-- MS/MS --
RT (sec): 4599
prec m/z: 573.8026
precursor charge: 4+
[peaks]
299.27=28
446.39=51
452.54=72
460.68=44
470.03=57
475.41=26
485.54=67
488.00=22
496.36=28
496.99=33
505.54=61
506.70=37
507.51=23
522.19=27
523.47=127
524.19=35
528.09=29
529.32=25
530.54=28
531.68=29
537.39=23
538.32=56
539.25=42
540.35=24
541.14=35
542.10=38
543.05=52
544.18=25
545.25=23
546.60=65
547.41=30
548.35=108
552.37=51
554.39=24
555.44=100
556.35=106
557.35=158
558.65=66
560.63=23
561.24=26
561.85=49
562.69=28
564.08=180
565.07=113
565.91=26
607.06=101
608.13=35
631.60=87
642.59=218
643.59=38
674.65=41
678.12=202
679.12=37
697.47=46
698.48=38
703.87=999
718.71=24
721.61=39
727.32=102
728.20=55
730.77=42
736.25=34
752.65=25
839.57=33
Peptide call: LASEAKPAAVAAENE(+57.02)EIGSHIK
Certainty: long shot, 25%
Close rivals: LASEAKPAAVAAENEE(+57.02)IGSHIK, long shot, 20%; LASEAKPAAVAAENEEIGSH(+57.02)IK, long shot, 20%; LASEAKPAAVAAE(+57.02)NEEIGSHIK, long shot, 5%
Localization is not certain.
Marked peaks, assuming the first:
607.06	y10^2+
631.60	y18^3+
642.59	y11^2+
678.12	y12^2+
697.47	b7
727.32	y13^2+ or y21^3+
839.57	b9

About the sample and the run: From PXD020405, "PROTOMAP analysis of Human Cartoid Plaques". The biological source of the sample is Homo sapiens. Experimental condition: material: carotid atherosclerotic plaque tissue; clinical group: carotid atherosclerosis; method: SDS-PAGE in-gel tryptic digest, label-free LC-MS/MS; fraction: gel band 1. Proteolysis: trypsin. Fragmentation: CID. Low-resolution MS/MS; allow 0.5 m/z on fragment masses.